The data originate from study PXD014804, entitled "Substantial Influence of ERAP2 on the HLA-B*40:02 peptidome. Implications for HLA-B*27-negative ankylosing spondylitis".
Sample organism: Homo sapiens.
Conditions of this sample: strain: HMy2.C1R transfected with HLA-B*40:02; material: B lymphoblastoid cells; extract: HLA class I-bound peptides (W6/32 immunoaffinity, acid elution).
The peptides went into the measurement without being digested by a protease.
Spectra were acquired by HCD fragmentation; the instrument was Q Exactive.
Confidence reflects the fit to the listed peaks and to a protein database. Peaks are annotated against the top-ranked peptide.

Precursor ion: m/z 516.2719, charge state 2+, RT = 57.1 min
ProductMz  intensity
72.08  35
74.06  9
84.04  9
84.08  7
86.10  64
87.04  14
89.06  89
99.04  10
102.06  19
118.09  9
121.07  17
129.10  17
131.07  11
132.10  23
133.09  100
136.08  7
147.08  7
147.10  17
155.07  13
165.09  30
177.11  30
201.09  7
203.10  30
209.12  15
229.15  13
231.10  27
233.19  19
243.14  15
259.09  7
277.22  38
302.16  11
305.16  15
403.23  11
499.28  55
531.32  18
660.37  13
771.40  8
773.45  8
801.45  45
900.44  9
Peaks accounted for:
- y1, 132.10
- y7, 801.45
- b2, 231.10
- b7, 771.40
- b8, 900.44
- y2-18, 243.14
- a1, 74.06
- a2, 203.10
- Imm-E-18, 84.04
- Imm-K-17, 84.08
- Imm-L/I, 86.10
- Imm-E, 102.06
Peptide candidates: {"TEGKNQLEI": 0.35, "TEAERLAEL": 0.25}
Observed mass: 1030.529 Da